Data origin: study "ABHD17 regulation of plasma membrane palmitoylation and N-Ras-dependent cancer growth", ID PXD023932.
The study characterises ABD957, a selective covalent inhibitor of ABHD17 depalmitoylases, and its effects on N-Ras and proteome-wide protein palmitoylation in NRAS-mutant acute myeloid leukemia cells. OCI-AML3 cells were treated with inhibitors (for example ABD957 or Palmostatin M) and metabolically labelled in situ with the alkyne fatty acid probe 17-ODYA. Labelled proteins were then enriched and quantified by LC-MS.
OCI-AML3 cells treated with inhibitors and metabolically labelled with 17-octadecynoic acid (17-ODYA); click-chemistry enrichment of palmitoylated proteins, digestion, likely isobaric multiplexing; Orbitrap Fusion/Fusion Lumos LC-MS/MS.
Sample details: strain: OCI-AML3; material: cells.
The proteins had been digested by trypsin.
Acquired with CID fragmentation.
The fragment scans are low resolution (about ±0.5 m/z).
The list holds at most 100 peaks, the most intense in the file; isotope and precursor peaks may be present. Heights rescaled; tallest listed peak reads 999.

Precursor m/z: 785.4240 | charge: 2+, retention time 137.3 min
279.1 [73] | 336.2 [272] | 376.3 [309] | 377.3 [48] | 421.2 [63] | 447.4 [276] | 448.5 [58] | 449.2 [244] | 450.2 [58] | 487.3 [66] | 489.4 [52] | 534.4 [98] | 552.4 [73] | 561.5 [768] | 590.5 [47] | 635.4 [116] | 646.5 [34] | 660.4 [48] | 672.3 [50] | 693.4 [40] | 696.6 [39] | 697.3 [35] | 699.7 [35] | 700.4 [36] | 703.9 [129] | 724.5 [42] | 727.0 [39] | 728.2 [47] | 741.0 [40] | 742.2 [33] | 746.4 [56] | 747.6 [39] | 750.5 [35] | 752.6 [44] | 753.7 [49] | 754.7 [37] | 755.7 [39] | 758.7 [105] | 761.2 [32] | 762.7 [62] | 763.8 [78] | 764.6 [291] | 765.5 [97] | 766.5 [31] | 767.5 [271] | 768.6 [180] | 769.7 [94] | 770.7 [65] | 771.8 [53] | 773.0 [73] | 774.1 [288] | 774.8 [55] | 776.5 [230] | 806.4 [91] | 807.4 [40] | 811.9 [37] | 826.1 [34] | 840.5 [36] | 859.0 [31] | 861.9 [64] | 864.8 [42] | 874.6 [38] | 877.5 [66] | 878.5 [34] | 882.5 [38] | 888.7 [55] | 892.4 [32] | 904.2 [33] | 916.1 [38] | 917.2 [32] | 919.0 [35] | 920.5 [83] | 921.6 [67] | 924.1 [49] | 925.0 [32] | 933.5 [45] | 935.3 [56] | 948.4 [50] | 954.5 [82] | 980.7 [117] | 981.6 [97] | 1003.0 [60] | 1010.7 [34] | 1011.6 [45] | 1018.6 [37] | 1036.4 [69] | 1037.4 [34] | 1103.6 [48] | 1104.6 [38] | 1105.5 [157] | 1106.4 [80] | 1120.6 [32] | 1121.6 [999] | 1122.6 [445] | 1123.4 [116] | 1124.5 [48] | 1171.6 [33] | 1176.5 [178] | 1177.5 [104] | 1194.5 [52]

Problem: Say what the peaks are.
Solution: 1121.6 y8, 561.5 y8++, 1122.6 y8 isotope, 376.3 y1, 764.6 y5, 447.4 y2, 449.2 b4, 776.5 precursor-H2O++, 1176.5 b11-H2O, 1105.5 b10-H2O, 635.4 y4, 1177.5 b11-H2O isotope, 534.4 y3, 765.5 y5 isotope, 806.4 b7, 1106.4 b10-H2O isotope, 1036.4 b9, 877.5 y6, 421.2 a4, 450.2 b4 isotope, 448.5 y2 isotope, 746.4 y5-H2O, 1194.5 b11, 377.3 y1 isotope, 807.4 b7 isotope, 693.4 b6, 1037.4 b9 isotope, 878.5 y6 isotope

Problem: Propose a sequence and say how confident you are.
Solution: EYGVPFLETSAK[+229.1629]
Chance of being right: 98%
Not ruled out: none in contention

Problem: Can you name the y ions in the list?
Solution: y1, y2, y3, y4, y5, y6 and y8.

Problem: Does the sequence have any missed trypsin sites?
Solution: None were missed.